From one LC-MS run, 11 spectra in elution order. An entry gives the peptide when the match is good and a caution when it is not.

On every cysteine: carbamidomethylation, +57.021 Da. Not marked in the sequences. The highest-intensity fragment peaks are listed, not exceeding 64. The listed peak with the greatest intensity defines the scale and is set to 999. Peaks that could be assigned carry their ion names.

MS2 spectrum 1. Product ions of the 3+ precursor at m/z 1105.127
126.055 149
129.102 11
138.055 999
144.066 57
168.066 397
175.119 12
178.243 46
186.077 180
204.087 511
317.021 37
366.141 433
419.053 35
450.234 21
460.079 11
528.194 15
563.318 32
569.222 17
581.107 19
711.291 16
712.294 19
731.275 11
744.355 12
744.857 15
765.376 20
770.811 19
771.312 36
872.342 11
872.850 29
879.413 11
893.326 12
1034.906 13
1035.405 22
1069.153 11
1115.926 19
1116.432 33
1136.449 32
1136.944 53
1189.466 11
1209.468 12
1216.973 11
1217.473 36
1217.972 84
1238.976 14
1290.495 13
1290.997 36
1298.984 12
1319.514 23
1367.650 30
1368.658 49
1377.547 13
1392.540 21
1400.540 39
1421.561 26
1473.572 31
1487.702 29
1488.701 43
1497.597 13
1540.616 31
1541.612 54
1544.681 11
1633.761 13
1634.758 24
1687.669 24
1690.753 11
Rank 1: none found

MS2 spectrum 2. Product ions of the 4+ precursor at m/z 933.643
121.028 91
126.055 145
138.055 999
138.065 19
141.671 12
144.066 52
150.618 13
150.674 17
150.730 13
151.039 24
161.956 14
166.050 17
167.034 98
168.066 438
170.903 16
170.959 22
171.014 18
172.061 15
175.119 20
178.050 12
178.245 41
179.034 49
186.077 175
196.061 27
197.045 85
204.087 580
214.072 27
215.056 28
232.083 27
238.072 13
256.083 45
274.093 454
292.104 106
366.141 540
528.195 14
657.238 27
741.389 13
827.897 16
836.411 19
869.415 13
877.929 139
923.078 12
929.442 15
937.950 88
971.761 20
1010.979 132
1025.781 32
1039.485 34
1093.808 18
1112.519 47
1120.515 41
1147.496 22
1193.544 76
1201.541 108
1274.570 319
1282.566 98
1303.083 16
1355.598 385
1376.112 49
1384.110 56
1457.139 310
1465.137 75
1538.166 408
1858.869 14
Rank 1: unidentified

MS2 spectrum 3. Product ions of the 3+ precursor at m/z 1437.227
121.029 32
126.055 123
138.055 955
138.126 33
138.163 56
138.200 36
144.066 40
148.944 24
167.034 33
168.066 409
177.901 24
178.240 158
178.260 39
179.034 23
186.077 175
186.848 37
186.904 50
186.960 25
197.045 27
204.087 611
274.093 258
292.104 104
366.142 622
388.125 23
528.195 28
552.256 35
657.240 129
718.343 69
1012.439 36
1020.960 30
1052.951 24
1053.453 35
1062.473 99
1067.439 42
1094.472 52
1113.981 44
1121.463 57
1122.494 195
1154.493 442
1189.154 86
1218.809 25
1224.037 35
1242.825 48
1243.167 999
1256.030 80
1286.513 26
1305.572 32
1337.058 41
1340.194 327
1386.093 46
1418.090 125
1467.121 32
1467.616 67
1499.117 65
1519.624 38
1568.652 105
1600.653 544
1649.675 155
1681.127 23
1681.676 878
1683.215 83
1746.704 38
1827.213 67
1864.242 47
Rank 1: not identified

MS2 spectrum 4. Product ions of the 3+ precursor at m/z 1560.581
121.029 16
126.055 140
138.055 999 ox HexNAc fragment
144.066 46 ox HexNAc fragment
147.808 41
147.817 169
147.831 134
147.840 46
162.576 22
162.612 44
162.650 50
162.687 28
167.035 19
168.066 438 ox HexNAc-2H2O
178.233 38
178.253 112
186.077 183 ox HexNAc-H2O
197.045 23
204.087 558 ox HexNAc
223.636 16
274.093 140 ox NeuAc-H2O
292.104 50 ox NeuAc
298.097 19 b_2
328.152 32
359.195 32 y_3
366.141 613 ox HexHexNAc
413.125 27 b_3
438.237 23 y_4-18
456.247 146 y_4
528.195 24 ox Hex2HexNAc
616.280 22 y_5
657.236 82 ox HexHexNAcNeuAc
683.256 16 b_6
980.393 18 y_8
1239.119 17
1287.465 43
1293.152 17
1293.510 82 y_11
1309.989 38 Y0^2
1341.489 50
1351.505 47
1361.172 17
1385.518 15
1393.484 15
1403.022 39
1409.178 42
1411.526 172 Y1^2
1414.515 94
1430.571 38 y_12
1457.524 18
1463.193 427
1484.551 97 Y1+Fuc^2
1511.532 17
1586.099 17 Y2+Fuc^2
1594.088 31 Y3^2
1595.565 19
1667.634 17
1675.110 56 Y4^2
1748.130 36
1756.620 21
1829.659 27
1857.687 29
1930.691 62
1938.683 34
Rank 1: HCDGN[+2059.7349]VSSCGDHPSEGCFCPPDK picked at isotope +1
Posterior probability: 0.90

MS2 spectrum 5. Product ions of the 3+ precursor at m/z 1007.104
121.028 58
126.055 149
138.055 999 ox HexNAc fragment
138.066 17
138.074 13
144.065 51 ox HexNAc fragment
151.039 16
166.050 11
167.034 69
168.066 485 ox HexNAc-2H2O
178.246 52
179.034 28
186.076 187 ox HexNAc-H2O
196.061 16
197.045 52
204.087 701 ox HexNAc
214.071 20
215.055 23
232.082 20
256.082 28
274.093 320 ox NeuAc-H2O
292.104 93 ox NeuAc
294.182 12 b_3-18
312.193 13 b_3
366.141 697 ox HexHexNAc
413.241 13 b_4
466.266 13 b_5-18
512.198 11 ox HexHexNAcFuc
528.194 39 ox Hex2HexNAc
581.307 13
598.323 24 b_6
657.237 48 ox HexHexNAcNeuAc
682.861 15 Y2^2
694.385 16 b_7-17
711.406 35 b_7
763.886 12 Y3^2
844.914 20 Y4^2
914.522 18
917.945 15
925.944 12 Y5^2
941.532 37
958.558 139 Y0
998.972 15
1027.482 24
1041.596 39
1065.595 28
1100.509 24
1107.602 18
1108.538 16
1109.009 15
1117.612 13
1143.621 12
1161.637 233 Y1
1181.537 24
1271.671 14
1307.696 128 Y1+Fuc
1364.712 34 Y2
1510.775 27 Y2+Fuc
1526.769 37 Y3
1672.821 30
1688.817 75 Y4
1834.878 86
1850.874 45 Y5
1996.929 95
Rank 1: TPLTAN[+2059.7349]ITK picked at isotope +1
Posterior probability: 0.90

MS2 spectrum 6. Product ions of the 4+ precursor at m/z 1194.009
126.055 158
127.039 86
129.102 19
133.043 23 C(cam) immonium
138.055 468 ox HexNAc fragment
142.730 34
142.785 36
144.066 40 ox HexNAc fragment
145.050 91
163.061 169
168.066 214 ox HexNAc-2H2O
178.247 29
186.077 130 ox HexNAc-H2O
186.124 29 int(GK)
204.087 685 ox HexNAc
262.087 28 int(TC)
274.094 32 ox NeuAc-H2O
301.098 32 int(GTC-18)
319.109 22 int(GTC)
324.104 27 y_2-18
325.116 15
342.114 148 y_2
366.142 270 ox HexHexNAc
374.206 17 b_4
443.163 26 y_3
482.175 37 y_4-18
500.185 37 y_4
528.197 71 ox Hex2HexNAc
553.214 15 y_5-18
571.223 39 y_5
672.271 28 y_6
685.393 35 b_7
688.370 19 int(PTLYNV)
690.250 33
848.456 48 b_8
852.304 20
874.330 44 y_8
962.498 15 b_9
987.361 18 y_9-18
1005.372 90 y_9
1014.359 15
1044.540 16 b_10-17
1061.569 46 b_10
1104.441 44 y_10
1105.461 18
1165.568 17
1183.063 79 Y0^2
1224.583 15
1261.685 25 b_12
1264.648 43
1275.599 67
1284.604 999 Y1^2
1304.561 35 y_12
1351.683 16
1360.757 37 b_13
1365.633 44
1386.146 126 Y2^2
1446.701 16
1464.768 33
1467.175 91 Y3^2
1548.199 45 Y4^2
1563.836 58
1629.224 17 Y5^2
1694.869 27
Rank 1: STGKPTLYNVSLVMSDTAGTCY plus an N-glycan near 2408 Da; its composition is open
Posterior probability: 0.90

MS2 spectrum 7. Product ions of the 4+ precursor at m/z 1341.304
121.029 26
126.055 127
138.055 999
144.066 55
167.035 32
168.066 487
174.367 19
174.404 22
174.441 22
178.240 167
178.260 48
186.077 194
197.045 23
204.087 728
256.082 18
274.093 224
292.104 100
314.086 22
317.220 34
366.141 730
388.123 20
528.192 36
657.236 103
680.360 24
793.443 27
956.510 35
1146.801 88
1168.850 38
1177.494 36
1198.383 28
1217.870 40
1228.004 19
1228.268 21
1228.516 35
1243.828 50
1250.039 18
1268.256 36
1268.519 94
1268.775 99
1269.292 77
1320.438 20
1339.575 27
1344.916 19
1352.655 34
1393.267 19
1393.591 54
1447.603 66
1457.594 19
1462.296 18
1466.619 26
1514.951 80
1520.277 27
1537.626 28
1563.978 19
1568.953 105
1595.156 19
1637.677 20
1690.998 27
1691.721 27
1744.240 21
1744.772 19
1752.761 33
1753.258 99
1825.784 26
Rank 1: unassigned

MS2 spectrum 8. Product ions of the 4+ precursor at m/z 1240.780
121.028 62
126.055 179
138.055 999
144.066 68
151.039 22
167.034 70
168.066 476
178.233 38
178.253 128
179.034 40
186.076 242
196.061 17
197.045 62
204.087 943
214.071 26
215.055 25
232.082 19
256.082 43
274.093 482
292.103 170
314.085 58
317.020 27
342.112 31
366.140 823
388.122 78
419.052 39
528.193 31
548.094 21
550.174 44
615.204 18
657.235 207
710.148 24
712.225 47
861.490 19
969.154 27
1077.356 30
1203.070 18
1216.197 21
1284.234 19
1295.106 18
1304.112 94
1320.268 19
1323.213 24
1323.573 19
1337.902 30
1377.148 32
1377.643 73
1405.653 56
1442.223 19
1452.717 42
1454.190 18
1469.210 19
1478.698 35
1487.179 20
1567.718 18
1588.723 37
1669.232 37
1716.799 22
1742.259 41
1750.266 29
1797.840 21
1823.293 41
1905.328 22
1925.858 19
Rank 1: no confident match

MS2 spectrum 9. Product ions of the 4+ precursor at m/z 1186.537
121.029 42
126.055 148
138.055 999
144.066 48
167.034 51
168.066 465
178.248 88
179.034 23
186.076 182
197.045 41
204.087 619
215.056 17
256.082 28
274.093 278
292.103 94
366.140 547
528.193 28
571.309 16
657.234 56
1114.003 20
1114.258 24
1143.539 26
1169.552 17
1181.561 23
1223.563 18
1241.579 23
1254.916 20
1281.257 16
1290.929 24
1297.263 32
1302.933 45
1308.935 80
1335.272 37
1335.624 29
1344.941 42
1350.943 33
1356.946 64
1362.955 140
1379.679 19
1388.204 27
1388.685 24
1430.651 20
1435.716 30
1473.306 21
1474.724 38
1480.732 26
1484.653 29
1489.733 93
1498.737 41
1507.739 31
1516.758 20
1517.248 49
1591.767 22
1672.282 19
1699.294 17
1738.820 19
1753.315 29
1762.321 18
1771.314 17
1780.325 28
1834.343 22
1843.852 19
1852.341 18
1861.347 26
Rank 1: no peptide assigned

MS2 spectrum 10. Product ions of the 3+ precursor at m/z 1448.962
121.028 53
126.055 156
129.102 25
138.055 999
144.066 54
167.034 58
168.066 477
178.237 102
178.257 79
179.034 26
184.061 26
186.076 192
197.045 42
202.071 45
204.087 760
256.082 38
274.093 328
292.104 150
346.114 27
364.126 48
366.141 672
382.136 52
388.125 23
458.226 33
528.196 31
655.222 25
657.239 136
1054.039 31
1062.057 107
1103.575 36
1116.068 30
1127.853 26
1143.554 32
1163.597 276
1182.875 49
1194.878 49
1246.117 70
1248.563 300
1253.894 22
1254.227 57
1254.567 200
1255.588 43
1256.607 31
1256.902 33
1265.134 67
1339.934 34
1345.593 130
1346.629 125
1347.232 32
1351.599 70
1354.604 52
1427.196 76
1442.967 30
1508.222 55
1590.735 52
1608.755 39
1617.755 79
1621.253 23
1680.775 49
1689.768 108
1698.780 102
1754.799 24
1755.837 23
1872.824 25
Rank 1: no reliable match

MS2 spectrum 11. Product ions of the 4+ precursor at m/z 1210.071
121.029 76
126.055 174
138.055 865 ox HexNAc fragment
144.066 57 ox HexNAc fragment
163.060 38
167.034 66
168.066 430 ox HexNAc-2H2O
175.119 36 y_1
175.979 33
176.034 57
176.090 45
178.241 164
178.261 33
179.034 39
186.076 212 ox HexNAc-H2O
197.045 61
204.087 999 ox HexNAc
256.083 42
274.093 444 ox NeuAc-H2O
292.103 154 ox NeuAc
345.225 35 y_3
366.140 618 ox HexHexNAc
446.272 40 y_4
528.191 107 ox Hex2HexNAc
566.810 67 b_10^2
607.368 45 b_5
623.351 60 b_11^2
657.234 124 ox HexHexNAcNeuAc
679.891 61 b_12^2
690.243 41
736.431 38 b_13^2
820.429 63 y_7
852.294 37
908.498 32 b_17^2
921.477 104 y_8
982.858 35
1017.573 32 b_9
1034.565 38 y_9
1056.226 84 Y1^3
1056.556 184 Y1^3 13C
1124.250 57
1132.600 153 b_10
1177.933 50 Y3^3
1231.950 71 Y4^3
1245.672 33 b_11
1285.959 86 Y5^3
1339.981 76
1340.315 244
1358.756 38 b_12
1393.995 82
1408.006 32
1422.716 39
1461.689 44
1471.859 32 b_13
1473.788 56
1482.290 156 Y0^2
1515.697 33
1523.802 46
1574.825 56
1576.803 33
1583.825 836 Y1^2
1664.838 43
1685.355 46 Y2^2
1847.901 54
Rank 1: LSLHRPALEDLLLGSEAN[+1872.6505]LTCTLTGLR picked at isotope +1
Posterior probability: 0.90

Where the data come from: The sample material stems from Homo sapiens. Sample details: material: blood plasma, purified IgG; clinical group: prostate carcinoma; extract: HILIC N-glycopeptide enrichment. Proteolysis: trypsin. Fragmentation was carried out by HCD, with Orbitrap Fusion Lumos as the instrument.